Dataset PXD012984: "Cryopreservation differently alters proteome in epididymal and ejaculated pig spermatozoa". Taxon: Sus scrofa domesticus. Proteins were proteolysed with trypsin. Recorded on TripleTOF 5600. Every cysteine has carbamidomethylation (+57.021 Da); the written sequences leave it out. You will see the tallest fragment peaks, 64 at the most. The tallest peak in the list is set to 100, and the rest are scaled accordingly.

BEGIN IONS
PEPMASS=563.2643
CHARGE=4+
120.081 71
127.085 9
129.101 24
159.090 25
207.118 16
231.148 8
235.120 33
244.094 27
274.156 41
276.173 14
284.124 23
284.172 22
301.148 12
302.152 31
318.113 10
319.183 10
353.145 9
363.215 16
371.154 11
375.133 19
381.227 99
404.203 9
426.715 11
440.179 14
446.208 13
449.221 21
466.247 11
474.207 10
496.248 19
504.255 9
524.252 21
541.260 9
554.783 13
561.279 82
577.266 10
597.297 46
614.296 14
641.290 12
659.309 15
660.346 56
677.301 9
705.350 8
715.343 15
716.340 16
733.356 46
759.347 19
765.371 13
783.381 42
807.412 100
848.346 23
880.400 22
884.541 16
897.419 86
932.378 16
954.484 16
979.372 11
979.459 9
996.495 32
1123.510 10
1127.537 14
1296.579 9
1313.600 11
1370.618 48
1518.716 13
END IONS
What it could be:
  FKPGESSFGGEMVNWTDPHK - high, 99%
PTMs: none
Elemental formula: C101H144N26O31S
Calculated mass: 2249.0212 Da
Explained intensity: 56%
Cleavages seen: 12 of 19
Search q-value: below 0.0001
Precursor neutral mass: 2249.028 Da
Annotation: immonium F at 120.08 | y1-H2O at 129.10 | immonium W at 159.09 | int. PH at 235.12 | int. GGE at 244.09 | b2 at 276.17 | int. PGE at 284.12 | y2 at 284.17 | int. GEM at 318.11 | y3-H2O at 363.22 | int. PGES at 371.15 | int. GGEM at 375.13 | y3 at 381.23 | y7^2 at 449.22 | y4 at 496.25 | y5 at 597.30 | b7-H2O at 715.34 | b7 at 733.36 | y13^2 at 759.35 | y6-H2O at 765.37 | y6 at 783.38 | y7-NH3 at 880.40 | y7 at 897.42 | y8-NH3 at 979.46 | y8 at 996.50 | b11 at 1123.51 | y9 at 1127.54 | y11-NH3 at 1296.58 | y11 at 1313.60 | y12 at 1370.62